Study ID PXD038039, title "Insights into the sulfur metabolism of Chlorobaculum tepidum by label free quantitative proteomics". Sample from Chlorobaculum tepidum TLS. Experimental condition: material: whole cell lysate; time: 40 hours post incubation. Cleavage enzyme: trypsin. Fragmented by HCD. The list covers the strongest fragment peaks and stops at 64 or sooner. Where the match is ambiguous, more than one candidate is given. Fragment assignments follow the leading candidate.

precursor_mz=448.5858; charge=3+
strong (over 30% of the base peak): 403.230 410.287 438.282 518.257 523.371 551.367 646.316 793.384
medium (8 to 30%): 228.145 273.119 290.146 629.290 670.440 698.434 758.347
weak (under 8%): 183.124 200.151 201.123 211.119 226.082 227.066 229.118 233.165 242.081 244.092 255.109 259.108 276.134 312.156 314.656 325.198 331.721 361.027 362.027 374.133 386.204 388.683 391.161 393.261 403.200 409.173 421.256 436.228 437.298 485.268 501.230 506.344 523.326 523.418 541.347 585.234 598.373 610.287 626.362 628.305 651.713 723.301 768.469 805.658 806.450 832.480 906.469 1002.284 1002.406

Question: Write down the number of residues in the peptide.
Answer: Residues: 11.

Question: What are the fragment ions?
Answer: 290.146: y2 +DR; 403.230: y3 +L; 518.257: y4 +D; 646.316: y5 +Q; 793.384: y6 +F; 906.469: y7 +I; 228.145: b2 +RA; 325.198: b3 +P; 438.282: b4 +L; 551.367: b5 +I; 698.434: b6 +F; 273.119: y2-NH3; 386.204: y3-NH3; 501.230: y4-NH3; 628.305: y5-H2O; 629.290: y5-NH3; 314.656: y5-H2O++; 388.683: y6-NH3++; 211.119: b2-NH3; 421.256: b4-NH3; 200.151: a2; 410.287: a4; 523.371: a5; 670.440: a6; 201.123: internal-DL-CO; 229.118: internal-DL; 244.092: internal-QD; 276.134: internal-FQ; 391.161: internal-FQD

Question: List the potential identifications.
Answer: RAPLIFQDLDR, probability 99%